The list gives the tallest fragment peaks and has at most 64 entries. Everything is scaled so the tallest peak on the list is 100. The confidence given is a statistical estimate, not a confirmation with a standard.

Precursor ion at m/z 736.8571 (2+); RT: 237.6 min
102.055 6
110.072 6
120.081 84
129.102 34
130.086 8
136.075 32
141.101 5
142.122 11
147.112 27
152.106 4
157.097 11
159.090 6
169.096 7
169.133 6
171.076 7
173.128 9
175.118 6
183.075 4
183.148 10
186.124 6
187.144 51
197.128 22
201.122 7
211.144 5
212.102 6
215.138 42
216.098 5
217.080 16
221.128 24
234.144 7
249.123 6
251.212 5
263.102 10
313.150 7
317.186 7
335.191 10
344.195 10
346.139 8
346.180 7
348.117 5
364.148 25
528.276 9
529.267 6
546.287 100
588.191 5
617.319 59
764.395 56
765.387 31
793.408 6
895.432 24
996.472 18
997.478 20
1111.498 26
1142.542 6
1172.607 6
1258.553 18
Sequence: LTFDTMFAPNTSK
Confidence in the match: 99%
Close rivals: nothing close
PTMs: none
Calculated mass: 1471.7017 Da
Error: -1.4 ppm
Intensity explained: 76%
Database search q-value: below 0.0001
From protein: Voltage-dependent anion-selective channel protein 2 (TRIADDRAFT_38158, B3S657)
Observed mass: 1471.700 Da
Residues whose order the peaks leave open: L1-T2, P9-N10
Annotated peaks:
120.081,imm. F
129.102,y1-H2O
130.086,y1-NH3
141.101,AP-CO internal
147.112,y1
169.096,AP internal
187.144,a2
197.128,b2-H2O
212.102,PN internal
215.138,b2
216.098,NT internal
217.080,DT internal
221.128,TF-CO internal
234.144,y2
249.123,TF internal
263.102,FD internal
313.150,PNT internal
335.191,y3
344.195,b3-H2O
346.139,TFD-H2O internal
364.148,TFD internal
528.276,y5-H2O
529.267,y5-NH3
546.287,y5
617.319,y6
764.395,y7
895.432,y8
996.472,y9
997.478,y9 isotope
1111.498,y10

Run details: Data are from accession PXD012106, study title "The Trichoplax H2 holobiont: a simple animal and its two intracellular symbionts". The sample analysed here came from Trichoplax sp. H2. Sample details: material: whole animals. Digestion was done with trypsin. Instrument = Q Exactive; fragmentation = HCD.